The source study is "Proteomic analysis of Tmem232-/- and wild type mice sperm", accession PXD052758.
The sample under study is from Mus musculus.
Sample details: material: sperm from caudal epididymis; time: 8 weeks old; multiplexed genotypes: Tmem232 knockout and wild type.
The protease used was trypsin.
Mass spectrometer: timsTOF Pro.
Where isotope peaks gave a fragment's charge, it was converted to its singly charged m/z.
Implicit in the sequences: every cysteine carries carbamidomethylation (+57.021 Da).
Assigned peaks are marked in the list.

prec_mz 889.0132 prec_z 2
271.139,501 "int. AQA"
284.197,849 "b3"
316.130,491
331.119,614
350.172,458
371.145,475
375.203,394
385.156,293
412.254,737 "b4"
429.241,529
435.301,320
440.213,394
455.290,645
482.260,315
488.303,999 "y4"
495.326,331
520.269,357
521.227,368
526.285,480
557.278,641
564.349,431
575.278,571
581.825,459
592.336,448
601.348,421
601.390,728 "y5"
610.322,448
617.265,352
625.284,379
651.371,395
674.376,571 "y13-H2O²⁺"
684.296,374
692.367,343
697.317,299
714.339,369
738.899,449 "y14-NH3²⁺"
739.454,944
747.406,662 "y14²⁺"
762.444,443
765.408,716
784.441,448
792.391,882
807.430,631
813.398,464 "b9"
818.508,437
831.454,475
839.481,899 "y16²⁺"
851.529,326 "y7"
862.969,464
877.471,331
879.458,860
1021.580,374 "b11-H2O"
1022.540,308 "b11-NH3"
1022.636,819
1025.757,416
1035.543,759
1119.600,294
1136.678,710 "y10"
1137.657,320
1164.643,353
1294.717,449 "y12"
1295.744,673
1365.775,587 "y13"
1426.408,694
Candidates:
* VLAQASAN(+0.98)GIIHLLDLK 50%
* another sequence or form 50%